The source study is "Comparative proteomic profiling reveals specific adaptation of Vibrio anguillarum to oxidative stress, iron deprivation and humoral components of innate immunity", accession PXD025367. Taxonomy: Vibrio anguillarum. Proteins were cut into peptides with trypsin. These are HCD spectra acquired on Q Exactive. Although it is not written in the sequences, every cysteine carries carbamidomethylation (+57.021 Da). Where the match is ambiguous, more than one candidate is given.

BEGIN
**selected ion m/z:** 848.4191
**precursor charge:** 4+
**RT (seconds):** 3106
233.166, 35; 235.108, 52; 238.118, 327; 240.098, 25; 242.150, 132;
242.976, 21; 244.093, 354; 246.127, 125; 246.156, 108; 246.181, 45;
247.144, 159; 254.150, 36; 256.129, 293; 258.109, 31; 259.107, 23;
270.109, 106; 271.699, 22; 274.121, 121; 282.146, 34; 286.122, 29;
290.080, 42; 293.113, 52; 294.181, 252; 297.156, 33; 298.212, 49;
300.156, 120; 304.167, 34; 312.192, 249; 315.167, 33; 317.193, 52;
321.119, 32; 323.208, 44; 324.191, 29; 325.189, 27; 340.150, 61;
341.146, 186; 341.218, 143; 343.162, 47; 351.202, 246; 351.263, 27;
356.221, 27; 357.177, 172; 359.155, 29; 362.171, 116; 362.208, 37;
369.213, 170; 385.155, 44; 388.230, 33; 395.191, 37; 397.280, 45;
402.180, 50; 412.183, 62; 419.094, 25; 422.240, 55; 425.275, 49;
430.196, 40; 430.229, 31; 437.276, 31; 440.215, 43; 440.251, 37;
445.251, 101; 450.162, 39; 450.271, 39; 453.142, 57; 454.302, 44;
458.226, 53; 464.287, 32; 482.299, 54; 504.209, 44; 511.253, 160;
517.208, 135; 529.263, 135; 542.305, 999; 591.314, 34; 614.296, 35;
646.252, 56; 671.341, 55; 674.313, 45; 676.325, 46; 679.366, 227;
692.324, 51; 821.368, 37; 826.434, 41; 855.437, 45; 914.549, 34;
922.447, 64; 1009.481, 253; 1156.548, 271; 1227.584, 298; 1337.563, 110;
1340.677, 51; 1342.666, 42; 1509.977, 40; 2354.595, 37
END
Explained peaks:
mz,ion
238.118,int GPT-H2O
246.156,y2
254.150,int VGP
256.129,int GPT
282.146,b3-H2O
294.181,int PTL-H2O
297.156,int PGAA
298.212,int LIA
300.156,b3
304.167,int FVG
312.192,int PTL
317.193,y3
343.162,int QDV
357.177,b4
359.155,int EGTA
362.171,int DVF
369.213,int GPTL
388.230,y4
402.180,int CLQ
425.275,int PTLI
430.229,a5
440.215,b5-H2O
445.251,y5
453.142,int YEC
458.226,b5
511.253,b6-H2O
517.208,int CLQD
529.263,b6
542.305,y6
614.296,y12++
674.313,b7-H2O
679.366,y7
692.324,b7
821.368,b8
826.434,y16++
922.447,y9
1009.481,y10
1156.548,y11
1227.584,y12
1337.563,b12
1340.677,y13
Candidate: AVEGTAYECLQDVFVGPTLIAFSNEHPGAAAR 99%
Molecular formula: C150H228N40O48S; Calculated mass: 3389.6350 Da; Precursor error: +3.6 ppm; Backbone bonds with an ion: 19 of 31; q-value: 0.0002; Protein: Large ribosomal subunit protein uL10 (rplJ, A0A191W0Z5); Neutral mass: 3389.647 Da; Order not shown by the fragments: A1-E3, C9-D12, V13-G16, P17-L19, N24-E25, A31-R32